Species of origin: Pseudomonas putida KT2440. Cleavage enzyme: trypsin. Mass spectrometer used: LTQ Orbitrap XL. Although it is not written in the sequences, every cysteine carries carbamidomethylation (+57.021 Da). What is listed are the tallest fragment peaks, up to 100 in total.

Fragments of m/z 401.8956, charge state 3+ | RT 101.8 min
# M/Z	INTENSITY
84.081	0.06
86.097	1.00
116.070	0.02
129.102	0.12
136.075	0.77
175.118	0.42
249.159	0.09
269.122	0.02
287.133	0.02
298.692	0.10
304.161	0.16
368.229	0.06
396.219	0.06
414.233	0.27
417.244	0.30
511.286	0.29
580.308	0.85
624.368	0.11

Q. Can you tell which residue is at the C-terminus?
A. R, that is, arginine.

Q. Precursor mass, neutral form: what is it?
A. Computed: 1202.665 Da. Method: (m/z − 1.00728) × 3.

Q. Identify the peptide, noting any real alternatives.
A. GKLDPIYIER [confident]

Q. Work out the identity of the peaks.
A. immonium L/I (86.097) | y4 (580.308) | immonium Y (136.075) | y1 (175.118) | y3 (417.244) | b5 (511.286) | b4 (414.233) | y2 (304.161) | b6 (624.368) | immonium K-17 (84.081) | precursor-17^3 (396.219) | y2-17 (287.133)